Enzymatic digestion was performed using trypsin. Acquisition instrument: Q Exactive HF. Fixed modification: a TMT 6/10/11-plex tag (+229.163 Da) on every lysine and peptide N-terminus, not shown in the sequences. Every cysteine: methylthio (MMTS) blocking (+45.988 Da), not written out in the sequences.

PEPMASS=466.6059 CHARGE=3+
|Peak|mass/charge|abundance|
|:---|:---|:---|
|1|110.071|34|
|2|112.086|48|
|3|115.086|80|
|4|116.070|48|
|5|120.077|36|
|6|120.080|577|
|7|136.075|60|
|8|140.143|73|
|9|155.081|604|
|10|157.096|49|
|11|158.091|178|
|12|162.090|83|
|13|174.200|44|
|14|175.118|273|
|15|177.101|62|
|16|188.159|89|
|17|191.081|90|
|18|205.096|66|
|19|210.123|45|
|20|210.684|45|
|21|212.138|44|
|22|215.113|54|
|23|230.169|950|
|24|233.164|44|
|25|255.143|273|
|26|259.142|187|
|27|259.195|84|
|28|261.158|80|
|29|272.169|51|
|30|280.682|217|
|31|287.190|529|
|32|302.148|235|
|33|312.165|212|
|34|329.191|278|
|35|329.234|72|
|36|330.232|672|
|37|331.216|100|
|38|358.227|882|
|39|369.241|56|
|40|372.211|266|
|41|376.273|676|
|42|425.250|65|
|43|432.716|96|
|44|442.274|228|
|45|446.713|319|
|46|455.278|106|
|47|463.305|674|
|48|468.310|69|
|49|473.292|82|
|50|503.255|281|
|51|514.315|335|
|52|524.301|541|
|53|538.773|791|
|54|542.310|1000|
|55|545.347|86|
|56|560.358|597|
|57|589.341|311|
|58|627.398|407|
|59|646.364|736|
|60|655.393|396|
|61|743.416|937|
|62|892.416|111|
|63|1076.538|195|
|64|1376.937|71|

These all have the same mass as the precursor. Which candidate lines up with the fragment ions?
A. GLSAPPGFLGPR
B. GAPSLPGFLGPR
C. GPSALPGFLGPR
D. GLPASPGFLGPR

Final answer: B, GAPSLPGFLGPR. How many b and y ions match? 10 for A, 13 for B, 11 for C and 10 for D.

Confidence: almost certain
Annotated peaks:
175.12 y_1
272.17 y_2
329.19 y_3
442.27 y_4
589.34 y_5
646.36 y_6
743.42 y_7
372.21 y_7^2
287.19 b_1
358.23 b_2
455.28 b_3
542.31 b_4
655.39 b_5
158.09 y_1-NH3
255.14 y_2-NH3
312.17 y_3-NH3
425.25 y_4-NH3
524.30 b_4-H2O
259.20 a_1
330.23 a_2
514.32 a_4
627.40 a_5
155.08 internal PG
177.10 internal GF-CO
205.10 internal GF
233.16 internal FL-CO
261.16 internal FL
302.15 internal PGF
112.09 imm. R-NH3
120.08 imm. F
230.17 cleaved tag